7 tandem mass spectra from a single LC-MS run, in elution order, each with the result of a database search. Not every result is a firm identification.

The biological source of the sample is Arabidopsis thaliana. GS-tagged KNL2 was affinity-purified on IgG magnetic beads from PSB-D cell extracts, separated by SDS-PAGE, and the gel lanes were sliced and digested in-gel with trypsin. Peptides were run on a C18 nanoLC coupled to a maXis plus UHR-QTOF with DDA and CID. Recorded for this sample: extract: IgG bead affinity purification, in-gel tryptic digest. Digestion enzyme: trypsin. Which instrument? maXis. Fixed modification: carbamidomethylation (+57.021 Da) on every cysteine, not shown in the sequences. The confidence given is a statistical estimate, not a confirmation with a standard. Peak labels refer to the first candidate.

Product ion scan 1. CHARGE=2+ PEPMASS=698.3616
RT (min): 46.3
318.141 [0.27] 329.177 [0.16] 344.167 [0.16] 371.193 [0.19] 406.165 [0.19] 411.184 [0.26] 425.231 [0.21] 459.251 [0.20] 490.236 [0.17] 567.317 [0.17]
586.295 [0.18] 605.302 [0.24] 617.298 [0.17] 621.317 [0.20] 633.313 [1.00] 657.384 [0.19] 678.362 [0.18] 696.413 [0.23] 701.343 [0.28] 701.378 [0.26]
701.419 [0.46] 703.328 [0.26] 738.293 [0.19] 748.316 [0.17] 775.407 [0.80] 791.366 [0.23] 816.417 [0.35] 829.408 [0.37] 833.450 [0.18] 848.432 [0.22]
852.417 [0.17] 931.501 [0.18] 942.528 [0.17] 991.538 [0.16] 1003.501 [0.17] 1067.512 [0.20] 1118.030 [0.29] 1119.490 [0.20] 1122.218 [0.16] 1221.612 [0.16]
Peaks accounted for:
- y(5), 678.362
- y(6), 775.407
- y(7), 931.501
- b(2), 318.141
- b(4), 621.317
- b(9), 1221.612
- b(5)-NH3, 701.343
- b(6)-H2O, 829.408
Top hit: [+26.0157]-QYFRPEFLNR
Certainty: 85%
Alternatives: none of these (15%)
Modifications: an acetaldehyde adduct on the N-terminus
Calculated mass: 1394.7095 Da

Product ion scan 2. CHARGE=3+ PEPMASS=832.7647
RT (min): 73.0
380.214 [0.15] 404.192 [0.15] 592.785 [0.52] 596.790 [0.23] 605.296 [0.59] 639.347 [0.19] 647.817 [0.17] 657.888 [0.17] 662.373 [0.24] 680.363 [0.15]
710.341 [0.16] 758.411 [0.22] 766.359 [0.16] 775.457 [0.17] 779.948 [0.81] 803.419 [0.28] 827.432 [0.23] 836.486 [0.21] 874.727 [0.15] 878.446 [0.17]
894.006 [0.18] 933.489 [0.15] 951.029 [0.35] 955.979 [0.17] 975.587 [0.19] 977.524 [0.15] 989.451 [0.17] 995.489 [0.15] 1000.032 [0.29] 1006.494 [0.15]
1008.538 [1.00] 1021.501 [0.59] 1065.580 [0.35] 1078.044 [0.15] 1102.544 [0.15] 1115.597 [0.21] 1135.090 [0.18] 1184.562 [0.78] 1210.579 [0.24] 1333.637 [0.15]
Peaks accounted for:
- y(6), 662.373
- y(7), 775.457
- y(9), 975.587
- y(19)^2+, 1021.501
- y(20)^2+, 1078.044
- b(9), 1006.494
- y(18)-NH3^2+, 955.979
- b(6)-NH3, 680.363
- b(21)-NH3^2+, 1102.544
Top hit: IDLLNQN[+0.9840]GHTADLDSLLSVLSEK
Certainty: 75%
Alternatives: IDLLN[+0.9840]QNGHTADLDSLLSVLSEK (10%); none of these (15%)
The fragments leave the site open.

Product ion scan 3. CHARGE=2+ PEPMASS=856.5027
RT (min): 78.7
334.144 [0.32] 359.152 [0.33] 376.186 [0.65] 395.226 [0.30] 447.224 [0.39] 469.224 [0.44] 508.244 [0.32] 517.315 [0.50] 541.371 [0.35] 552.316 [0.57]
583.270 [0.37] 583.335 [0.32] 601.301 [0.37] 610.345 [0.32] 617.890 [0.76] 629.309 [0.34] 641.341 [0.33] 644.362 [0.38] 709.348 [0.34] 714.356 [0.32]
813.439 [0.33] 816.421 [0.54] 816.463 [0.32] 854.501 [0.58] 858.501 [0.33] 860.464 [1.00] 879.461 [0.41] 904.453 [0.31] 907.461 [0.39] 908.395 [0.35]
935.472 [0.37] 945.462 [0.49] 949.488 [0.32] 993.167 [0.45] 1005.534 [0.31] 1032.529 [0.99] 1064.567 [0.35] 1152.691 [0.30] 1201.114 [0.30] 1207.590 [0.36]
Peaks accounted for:
- y(5), 541.371
- y(10), 1152.691
- b(3), 376.186
- b(4), 447.224
- b(7), 816.421
- b(8), 945.462
Top hit: [+42.0106]-VYAAIQQELLPILAK
Certainty: 40%
Alternatives: none of these (60%)

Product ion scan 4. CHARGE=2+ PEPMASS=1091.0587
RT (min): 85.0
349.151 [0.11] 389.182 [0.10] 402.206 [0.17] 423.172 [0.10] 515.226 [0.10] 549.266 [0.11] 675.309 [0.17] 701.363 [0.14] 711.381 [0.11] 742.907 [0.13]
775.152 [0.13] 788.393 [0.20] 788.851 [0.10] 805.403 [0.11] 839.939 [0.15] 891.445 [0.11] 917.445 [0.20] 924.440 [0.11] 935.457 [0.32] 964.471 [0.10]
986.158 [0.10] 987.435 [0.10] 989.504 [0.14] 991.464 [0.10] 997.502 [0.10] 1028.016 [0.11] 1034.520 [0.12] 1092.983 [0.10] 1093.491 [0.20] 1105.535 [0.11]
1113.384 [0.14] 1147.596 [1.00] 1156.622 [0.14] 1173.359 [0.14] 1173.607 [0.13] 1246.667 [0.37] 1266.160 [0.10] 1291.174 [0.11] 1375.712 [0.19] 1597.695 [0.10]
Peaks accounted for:
- y(10), 1147.596
- y(11), 1246.667
- y(12), 1375.712
- b(3), 402.206
- b(4), 549.266
- b(8), 935.457
- b(9), 1034.520
- b(6)-H2O, 675.309
- b(7)-H2O, 788.393
- b(8)-H2O, 917.445
Top hit: [+26.0157]-DFLFGSLEVPLVNM[+15.9949]ETSLK
Certainty: 30%
Alternatives: none of these (70%)

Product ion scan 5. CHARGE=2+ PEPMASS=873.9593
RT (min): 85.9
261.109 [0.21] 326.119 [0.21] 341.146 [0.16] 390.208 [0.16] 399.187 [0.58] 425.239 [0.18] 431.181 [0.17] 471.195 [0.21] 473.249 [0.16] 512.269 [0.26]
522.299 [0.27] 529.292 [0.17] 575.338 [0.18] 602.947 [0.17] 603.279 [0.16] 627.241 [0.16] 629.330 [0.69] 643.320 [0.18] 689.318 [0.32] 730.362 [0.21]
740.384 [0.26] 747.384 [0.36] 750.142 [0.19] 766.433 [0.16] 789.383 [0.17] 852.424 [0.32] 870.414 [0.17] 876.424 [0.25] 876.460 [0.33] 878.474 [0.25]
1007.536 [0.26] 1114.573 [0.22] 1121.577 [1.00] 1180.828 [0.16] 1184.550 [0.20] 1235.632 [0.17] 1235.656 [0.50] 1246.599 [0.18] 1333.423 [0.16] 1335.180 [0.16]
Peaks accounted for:
- y(5), 575.338
- y(7), 747.384
- y(9), 1007.536
- y(11), 1235.656
- b(3), 399.187
- b(4), 512.269
- b(6), 740.384
- y(7)-NH3, 730.362
Top hit: [+42.0106]-LNEILDLFGDSLEVK
Certainty: 40%
Alternatives: none of these (60%)

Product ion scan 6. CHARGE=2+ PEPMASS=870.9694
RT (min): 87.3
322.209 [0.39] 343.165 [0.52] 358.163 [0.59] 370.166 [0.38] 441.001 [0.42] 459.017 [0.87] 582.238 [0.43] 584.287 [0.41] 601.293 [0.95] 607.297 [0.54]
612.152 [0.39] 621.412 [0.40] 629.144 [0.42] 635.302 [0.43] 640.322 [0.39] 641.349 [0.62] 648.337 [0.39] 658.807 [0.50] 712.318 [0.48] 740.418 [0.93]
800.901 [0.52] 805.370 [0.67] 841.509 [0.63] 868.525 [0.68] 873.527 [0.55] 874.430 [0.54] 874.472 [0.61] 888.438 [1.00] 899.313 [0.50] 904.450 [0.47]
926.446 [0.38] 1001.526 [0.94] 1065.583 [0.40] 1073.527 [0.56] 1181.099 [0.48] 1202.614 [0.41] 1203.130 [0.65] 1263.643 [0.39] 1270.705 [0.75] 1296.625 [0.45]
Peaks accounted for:
- y(5), 601.293
- y(8), 888.438
- y(9), 1001.526
- y(12), 1270.705
- b(3), 358.163
- b(6), 641.349
- b(7), 740.418
Top hit: [+42.0106]-DSILGLVLSSLPEEAR
Certainty: 40%
Alternatives: none of these (60%)

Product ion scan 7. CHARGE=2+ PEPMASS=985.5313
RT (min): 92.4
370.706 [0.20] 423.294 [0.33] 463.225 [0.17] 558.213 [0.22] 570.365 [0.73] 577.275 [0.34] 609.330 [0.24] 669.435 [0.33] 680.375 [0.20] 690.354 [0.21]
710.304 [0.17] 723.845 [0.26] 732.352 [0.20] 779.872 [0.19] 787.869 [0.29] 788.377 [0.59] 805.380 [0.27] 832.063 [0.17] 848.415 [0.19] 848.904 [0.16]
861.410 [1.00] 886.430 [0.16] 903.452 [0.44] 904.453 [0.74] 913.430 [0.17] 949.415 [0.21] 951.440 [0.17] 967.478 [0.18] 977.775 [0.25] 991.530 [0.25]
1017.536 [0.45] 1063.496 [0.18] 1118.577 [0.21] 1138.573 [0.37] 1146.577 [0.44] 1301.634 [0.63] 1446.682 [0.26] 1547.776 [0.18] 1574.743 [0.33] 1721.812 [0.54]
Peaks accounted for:
- y(5), 609.330
- y(6), 680.375
- y(10), 1138.573
- y(11), 1301.634
- y(13), 1547.776
- b(4), 423.294
- b(5), 570.365
- b(6), 669.435
Top hit: [+26.0157]-LGLLFVYDLETASAIYR
Certainty: 35%
Alternatives: none of these (65%)